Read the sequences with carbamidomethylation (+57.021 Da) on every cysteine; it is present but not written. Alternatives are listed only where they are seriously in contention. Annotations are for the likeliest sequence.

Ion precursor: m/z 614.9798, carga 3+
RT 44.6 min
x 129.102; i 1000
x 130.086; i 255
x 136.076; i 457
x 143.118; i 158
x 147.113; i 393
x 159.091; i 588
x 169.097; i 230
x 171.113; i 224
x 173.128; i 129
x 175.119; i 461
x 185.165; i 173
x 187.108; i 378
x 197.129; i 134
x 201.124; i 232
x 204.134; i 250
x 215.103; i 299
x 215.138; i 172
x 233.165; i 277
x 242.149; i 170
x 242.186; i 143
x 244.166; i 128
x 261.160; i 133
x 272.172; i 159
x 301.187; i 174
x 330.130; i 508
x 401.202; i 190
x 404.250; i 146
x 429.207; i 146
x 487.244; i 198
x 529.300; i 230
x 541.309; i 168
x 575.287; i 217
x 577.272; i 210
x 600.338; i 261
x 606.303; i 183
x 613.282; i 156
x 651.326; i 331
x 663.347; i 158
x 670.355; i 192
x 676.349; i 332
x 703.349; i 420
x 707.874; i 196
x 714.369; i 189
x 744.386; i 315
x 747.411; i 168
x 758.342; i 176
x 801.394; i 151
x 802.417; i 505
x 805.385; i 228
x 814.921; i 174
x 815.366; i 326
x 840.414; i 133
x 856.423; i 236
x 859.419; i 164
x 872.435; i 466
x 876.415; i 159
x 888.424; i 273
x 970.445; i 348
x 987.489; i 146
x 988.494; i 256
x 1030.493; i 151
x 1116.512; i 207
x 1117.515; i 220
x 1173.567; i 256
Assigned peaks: y1 (147.113); y2 (204.134); y4 (404.250); y5 (541.309); y6 (670.355); y7 (801.394); y7 2+ (401.202); y8 (888.424); y9 (987.489); y12 2+ (651.326); y13 2+ (707.874); y15 2+ (814.921); y16 2+ (872.435); b2 (215.103); b3 (330.130); y1-H2O (129.102); y1-NH3 (130.086); a2 (187.108)
Sequence: VN(deam)DVLKGEVSMEHTVGK
Confidence: high
Elemental formula: C78H131N21O28S
Theoretical neutral mass: 1841.9193 Da
Intensity explained: 34%
Cleavages seen: 13 of 16
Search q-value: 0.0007
Measured neutral mass: 1841.918 Da
Residues whose order the peaks leave open: K6-E8, T14-V15

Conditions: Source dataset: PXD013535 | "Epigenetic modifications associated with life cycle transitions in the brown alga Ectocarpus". The sample is from Ectocarpus siliculosus. Cleavage enzyme: trypsin. MS instrument: Q Exactive HF-X | fragmentation: HCD.